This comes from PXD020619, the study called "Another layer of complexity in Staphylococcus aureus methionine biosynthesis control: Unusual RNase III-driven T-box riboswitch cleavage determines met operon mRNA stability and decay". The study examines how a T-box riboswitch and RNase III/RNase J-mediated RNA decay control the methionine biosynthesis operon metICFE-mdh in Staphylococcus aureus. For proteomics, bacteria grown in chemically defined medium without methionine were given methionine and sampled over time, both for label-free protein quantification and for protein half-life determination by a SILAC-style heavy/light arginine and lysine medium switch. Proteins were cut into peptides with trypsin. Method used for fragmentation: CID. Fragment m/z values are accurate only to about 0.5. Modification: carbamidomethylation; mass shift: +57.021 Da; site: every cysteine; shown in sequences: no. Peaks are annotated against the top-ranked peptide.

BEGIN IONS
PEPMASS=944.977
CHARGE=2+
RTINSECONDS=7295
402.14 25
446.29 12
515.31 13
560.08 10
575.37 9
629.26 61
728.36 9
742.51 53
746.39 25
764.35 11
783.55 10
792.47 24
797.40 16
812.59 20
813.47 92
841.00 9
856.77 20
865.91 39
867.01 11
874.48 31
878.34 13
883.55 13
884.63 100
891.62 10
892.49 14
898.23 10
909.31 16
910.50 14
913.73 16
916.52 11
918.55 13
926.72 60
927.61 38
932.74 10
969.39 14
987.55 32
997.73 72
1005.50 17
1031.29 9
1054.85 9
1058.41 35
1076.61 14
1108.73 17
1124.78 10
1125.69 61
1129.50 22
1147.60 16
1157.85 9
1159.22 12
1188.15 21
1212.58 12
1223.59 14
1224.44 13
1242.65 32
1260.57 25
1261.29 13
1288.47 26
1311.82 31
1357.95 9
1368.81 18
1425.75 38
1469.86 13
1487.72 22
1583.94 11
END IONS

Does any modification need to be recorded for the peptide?
Yes (a heavy SILAC label on K18).

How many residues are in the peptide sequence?
Number of residues: 18.

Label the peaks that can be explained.
402.14: y3+ +CSK[Label:13C(6)15N(2)] | 515.31: y4+ +I | 629.26: y5+ +N | 742.51: y6+ +L | 813.47: y7+ +A | 884.63: y8+ +A | 997.73: y9+ +L | 1125.69: y10+ +Q | 1311.82: y11+ +W | 1368.81: y12+ +G | 1425.75: y13+ +G | 1583.94: y15+ +GT | 792.47: y15++ | 865.91: y16++ +F | 764.35: b8+ | 892.49: b9+ +Q | 1005.50: b10+ +L | 1076.61: b11+ +A | 1147.60: b12+ +A | 1260.57: b13+ +L | 1487.72: b15+ +NI | 446.29: b5-H2O+ | 746.39: b8-H2O+ | 874.48: b9-H2O+ | 987.55: b10-H2O+ | 1129.50: b12-H2O+ | 1242.65: b13-H2O+ | 1469.86: b15-H2O+

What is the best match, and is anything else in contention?
TGFGTGGWQLAALNICSK[Label:13C(6)15N(2)] 99%

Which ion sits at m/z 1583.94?
The ion observed at m/z 1583.94 is y15+. It represents the last 15 residues (GTGGWQLAALNICSK), charge 1+.

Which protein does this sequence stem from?
GMP reductase (guaC, A6QGN9), residues 180 to 197.

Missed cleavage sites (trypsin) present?
None were missed.

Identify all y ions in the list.
y3, y4, y5, y6, y7, y8, y9, y10, y11, y12, y13, y15 and y16.